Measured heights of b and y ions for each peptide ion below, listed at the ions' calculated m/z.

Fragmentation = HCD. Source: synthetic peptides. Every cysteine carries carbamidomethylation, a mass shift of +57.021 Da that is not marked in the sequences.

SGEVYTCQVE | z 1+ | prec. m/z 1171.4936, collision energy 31
274.10	100	b3
373.17	87	b4
535.22	49	y4
536.24	29	b5
637.28	34	b6
797.31	23	b7
925.37	21	b8
1024.44	18	b9

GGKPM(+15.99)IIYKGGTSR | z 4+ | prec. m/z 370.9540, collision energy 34
115.05	4	b2
175.12	16	y1
182.10	1	y3^2
243.15	3	b3
244.12	2	b5^2
262.15	7	y2
303.17	17	y6^2
340.20	6	b4
363.20	6	y3
384.70	15	y7^2
413.56	6	y11^3
420.22	11	y4
441.25	8	y8^2
477.24	100	y5
487.23	12	b5
497.79	4	y9^2
502.78	3	b9^2
571.31	4	y10^2
600.32	5	b6
605.34	29	y6
619.83	9	y11^2
768.40	21	y7
881.48	8	y8
994.57	5	y9

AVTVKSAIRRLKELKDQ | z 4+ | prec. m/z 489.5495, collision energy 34
147.08	23	y1
171.11	22	b2
262.10	10	y2
272.16	4	b3
390.20	2	y3
486.29	3	y12^3
503.28	1	y4
528.99	21	y13^3
562.01	22	y14^3
595.70	100	y15^3
598.39	2	b11^2
628.72	6	y16^3
662.43	3	b12^2
728.93	5	y12^2
770.48	1	b8
792.98	10	y13^2
842.52	1	y14^2

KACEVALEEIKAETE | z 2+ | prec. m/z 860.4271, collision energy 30
148.06	22	y1
200.14	11	b2
249.11	56	y2
489.21	22	b4
577.28	67	y5
588.28	67	b5
659.32	44	b6
671.86	78	b12^2
690.37	22	y6
736.38	78	b13^2
772.40	44	b7
786.90	33	b14^2
819.41	22	y7
901.44	33	b8
948.45	22	y8
1030.49	78	b9
1061.54	22	y9
1132.57	33	y10
1143.57	100	b10

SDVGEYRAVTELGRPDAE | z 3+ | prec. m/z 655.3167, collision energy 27
148.06	5	y1
203.07	24	b2
219.10	1	y2
302.13	10	b3
359.16	3	b4
379.20	3	y7^2
404.19	1	b7^2
431.18	5	y4
439.70	4	b8^2
488.20	2	b5
489.24	2	b9^2
494.24	4	y9^2
539.76	3	b10^2
587.28	2	y5
604.28	3	b11^2
644.30	33	y6
657.34	4	y12^2
738.88	21	y13^2
757.38	16	y7
767.39	4	b14^2
803.40	12	y14^2
831.91	100	y15^2
873.43	4	b16^2
878.40	6	b8
881.44	33	y16^2
886.43	8	y8
908.94	4	b17^2
938.96	3	y17^2
977.47	5	b9
987.47	12	y9
1078.52	1	b10
1207.56	5	b11

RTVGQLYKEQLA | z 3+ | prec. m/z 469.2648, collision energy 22
203.14	12	y2
258.16	2	b2
271.66	10	b5^2
328.20	6	b6^2
357.22	8	b3
376.20	4	y6^2
409.73	1	b7^2
414.25	8	b4
432.74	3	y7^2
538.30	8	b9^2
542.30	39	b5
588.34	10	y5
602.33	100	b10^2
655.39	18	b6
658.87	29	b11^2
751.40	15	y6
818.45	13	b7
864.48	5	y7

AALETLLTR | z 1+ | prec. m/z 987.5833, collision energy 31
175.12	79	y1
256.17	14	b3
276.17	12	y2
385.21	23	b4
389.25	12	y3
486.26	54	b5
599.34	53	b6
603.38	100	y5
712.42	17	b7

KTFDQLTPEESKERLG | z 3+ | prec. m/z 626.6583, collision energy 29
230.15	8	b2
301.68	4	y5^2
310.66	4	b5^2
345.20	18	y6^2
367.20	2	b6^2
377.22	2	b3
409.72	9	y7^2
417.72	15	b7^2
474.27	17	y4
492.25	12	b4
522.77	100	y9^2
573.29	20	y10^2
620.30	21	b5
629.84	6	y11^2
689.39	24	y6
693.86	11	y12^2
733.39	21	b6
751.38	9	y13^2
818.44	20	y7
824.91	17	y14^2
834.44	22	b7
875.44	21	y15^2
947.48	10	y8
1044.53	61	y9
1060.53	4	b9
1145.58	10	y10
1189.57	2	b10
1258.66	2	y11

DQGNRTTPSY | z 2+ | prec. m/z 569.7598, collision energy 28
182.08	58	y1
244.09	14	b2
269.11	19	y2
366.17	100	y3
387.18	5	b7^2
435.71	11	b8^2
448.22	8	y8^2
467.21	7	y4
479.22	9	b9^2
512.25	4	y9^2
571.26	11	b5
672.31	9	b6
773.35	89	b7
895.43	19	y8
957.44	21	b9

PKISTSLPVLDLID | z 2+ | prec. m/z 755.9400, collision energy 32
226.15	11	b2
247.13	22	y2
339.24	5	b3
360.21	2	y3
412.75	7	b8^2
462.28	8	b9^2
518.82	4	b10^2
527.32	4	b5
576.34	100	b11^2
614.35	7	b6
632.88	8	b12^2
727.43	43	b7
784.45	8	y7
824.49	3	b8
923.56	18	b9
1036.64	8	b10
1151.67	44	b11
1264.75	29	b12

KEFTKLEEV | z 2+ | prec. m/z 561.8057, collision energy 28
118.09	22	y1
247.13	19	y2
258.14	15	b2
376.17	5	y3
405.21	12	b3
438.74	15	b7^2
503.27	59	b8^2
506.26	18	b4
617.35	16	y5
634.36	15	b5
718.40	25	y6
747.44	18	b6
865.47	100	y7
876.48	41	b7
994.51	90	y8
1005.53	19	b8

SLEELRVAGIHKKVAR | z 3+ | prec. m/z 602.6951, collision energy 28
175.12	20	y1
201.12	27	b2
301.21	13	y5^2
330.17	7	b3
345.22	27	y3
369.74	80	y6^2
473.32	87	y4
601.41	93	y5
667.38	73	b12^2
674.44	20	y12^2
731.43	13	b13^2
738.47	20	y6
738.96	27	y13^2
803.48	100	y14^2
816.48	7	b15^2
955.52	20	b9
1068.60	60	b10
1205.66	7	b11